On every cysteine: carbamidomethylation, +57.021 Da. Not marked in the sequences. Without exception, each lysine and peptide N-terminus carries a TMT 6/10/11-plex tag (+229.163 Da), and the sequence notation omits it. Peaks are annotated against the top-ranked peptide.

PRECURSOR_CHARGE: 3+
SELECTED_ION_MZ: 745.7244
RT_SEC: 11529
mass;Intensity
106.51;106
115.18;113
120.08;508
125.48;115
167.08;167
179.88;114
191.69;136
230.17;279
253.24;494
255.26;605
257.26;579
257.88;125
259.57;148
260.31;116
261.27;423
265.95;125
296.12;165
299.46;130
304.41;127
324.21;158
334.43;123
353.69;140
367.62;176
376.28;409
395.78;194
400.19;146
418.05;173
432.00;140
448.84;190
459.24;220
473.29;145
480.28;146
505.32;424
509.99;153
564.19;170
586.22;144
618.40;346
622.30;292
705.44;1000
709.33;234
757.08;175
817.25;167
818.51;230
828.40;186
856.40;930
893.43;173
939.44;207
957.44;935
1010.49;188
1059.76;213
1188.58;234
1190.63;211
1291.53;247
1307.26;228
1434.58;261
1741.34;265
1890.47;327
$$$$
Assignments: 376.28: y_1 +K | 505.32: y_2 +E | 618.40: y_3 +L | 705.44: y_4 +S | 818.51: y_5 +L | 459.24: b_2 +ND | 622.30: b_3 +Y | 709.33: b_4 +S | 856.40: b_5 +F | 957.44: b_6 +T | 939.44: b_6-H2O | 120.08: immonium F | 230.17: cleaved tag
Putative peptide: NDYSFTPSEFLSLEK, high
Modifications: only the fixed ones; Formula: C97[13C]8H157N19[15N]2O32; Cleavages seen: 10 of 14; Protein: Endonuclease/exonuclease/phosphatase domain-containing protein (MGAL_10B017030, A0A8B6C964); Location: 684-698; Measured neutral mass: 2234.151 Da; Stretches of unproven order: N1-D2, P7-F10

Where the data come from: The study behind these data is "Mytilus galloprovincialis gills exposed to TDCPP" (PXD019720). Sample origin: Mytilus galloprovincialis. Experimental condition: run type: fraction series; material: gills; mixed conditions: control, solvent control (acetone) and TDCPP 10 µg/L at 7 and 28 days; extract: high pH reversed-phase peptide fraction; fraction: fraction 5. Digestion of the proteins employed trypsin. Tandem mass spectra were obtained on LTQ Orbitrap Elite.